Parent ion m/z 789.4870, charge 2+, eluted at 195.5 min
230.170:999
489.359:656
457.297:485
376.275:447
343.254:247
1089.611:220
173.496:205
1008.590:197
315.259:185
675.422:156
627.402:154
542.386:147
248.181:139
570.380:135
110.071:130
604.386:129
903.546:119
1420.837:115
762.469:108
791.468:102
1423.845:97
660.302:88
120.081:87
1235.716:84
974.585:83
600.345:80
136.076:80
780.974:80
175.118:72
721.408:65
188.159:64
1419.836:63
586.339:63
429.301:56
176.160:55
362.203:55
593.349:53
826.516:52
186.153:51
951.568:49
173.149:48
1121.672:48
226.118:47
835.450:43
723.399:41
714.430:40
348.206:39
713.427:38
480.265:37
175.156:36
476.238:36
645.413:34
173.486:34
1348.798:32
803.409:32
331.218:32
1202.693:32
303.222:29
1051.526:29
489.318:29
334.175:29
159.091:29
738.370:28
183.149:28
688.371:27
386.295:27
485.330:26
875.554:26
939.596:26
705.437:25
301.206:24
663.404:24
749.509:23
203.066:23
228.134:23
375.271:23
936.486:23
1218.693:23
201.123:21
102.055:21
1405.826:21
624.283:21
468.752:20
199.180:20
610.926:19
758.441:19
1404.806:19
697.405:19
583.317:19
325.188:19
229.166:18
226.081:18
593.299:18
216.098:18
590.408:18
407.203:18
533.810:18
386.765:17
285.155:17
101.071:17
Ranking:
  (tmt)-LNIGYLADLK(tmt) - 99%
Modifications: a TMT 6/10/11-plex tag on the N-terminus and a TMT 6/10/11-plex tag on K10 | Monoisotopic mass: 1576.9594 Da | Precursor error: +0.0 ppm | Matched intensity: 61% | Backbone bonds with an ion: 8 of 9 | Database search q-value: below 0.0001 | Neutral mass: 1576.959 Da | Residues whose order the peaks leave open: Y5-L6
Fragment ions: cleaved tag 230.170, y2 489.359, b2 457.297, y1 376.275, b1 343.254, b8 1089.611, y7 1008.590, a1 315.259, y4 675.422, b4 627.402, a3 542.386, b3 570.380, y3 604.386, b6 903.546, y9 1235.716, b7 974.585, immonium Y 136.076, precursor-NH3(2+) 780.974, a2 429.301, y6 951.568, y8 1121.672, b9 1202.693, int IGY 334.175, a6 875.554, int NI 228.134, y9-NH3 1218.693, int NIG 285.155

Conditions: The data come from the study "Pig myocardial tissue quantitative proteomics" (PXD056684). organism=Sus scrofa domesticus. Conditions of this sample: strain: Large White; material: myocardial tissue. Protease for the digest: trypsin. Spectra were recorded on Orbitrap Fusion using HCD fragmentation.